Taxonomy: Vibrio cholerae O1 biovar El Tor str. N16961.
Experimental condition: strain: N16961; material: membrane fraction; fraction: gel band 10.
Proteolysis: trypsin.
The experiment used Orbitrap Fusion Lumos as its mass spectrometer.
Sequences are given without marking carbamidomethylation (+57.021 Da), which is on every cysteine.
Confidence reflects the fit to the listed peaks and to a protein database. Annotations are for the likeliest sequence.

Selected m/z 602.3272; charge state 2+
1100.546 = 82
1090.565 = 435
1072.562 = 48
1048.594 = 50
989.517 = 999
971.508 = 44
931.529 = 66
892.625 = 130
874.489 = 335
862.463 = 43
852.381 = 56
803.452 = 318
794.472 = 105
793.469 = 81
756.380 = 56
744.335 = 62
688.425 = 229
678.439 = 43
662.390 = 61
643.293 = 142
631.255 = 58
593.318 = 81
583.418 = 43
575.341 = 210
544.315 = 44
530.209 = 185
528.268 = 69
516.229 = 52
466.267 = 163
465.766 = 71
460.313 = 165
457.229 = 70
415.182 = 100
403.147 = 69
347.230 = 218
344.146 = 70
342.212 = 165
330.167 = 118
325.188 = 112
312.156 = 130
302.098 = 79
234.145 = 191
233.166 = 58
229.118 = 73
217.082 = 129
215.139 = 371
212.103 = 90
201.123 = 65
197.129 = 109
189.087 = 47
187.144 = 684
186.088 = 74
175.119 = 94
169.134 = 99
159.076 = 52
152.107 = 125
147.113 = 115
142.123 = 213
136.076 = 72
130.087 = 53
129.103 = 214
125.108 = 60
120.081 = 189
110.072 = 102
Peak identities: 147.113: y1 +K | 234.145: y2 +S | 347.230: y3 +L | 460.313: y4 +I | 575.341: y5 +D | 688.425: y6 +I | 803.452: y7 +D | 874.489: y8 +A | 989.517: y9 +D | 1090.565: y10 +T | 215.139: b2 +LT | 330.167: b3 +D | 516.229: b5 +AD | 744.335: b7 +ID | 129.103: y1-H2O | 130.087: y1-NH3 | 971.508: y9-H2O | 1072.562: y10-H2O | 197.129: b2-H2O | 312.156: b3-H2O | 187.144: a2 | 593.318: p-H2O²⁺ | 189.087: int TD-CO | 201.123: int LS | 217.082: int TD | 229.118: int DI | 302.098: int DAD | 344.146: int DID | 403.147: int TDAD | 415.182: int DADI | 457.229: int DIDI
Candidate: LTDADIDILSK (almost certain)
Modified residues: none
Elemental formula: C52H90N12O20
Precursor error: +0.3 ppm
Cleavages seen: 10 of 10
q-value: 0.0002
Taxon: Vibrio cholerae
Residues whose order the peaks leave open: none